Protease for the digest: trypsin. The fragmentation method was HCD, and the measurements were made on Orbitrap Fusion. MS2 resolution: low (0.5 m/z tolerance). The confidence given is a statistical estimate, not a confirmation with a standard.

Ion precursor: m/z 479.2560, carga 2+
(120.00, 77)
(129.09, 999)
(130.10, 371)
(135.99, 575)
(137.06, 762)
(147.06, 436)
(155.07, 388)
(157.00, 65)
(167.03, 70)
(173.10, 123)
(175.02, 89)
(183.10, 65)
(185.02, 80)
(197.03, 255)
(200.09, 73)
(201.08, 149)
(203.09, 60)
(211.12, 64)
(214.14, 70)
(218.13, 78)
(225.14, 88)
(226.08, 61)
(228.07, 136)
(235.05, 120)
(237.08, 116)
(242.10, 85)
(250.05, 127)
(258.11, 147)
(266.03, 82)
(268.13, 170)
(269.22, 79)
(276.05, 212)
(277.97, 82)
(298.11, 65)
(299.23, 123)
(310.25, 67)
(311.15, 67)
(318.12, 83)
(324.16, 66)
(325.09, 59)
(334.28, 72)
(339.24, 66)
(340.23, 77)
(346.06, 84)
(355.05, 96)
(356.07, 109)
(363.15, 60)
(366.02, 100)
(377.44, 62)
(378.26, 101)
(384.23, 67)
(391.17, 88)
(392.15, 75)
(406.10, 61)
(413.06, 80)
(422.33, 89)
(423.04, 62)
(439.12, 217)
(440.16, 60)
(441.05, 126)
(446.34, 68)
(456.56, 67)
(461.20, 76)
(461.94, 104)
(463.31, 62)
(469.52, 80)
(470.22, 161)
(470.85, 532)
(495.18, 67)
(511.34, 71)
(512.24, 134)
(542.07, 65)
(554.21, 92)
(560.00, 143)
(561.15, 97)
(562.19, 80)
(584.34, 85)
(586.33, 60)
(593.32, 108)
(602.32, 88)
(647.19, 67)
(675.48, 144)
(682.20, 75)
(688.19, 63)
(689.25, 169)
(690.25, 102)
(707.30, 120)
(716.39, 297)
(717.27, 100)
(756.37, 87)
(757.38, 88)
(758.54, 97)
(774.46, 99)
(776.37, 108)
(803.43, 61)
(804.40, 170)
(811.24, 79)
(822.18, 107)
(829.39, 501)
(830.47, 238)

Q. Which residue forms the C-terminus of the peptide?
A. Lysine, symbol K.

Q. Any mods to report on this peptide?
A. Modifications to report: none.

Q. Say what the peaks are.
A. 147.06 -> y1, 276.05 -> y2, 439.12 -> y3, 602.32 -> y4, 716.39 -> y5, 829.39 -> y6, 242.10 -> b2, 356.07 -> b3, 682.20 -> b5, 129.09 -> y1-H2O, 258.11 -> y2-H2O, 225.14 -> b2-NH3, 339.24 -> b3-NH3, 214.14 -> a2, 470.22 -> parent-H2O^2, 135.99 -> imm Y, 440.16 -> y3 M+1, 717.27 -> y5 M+1, 830.47 -> y6 M+1

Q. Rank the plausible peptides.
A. KLNYYEK 99%

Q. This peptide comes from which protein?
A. ATF/CREB activator 2 (CST6, P40535), residues 470 to 476.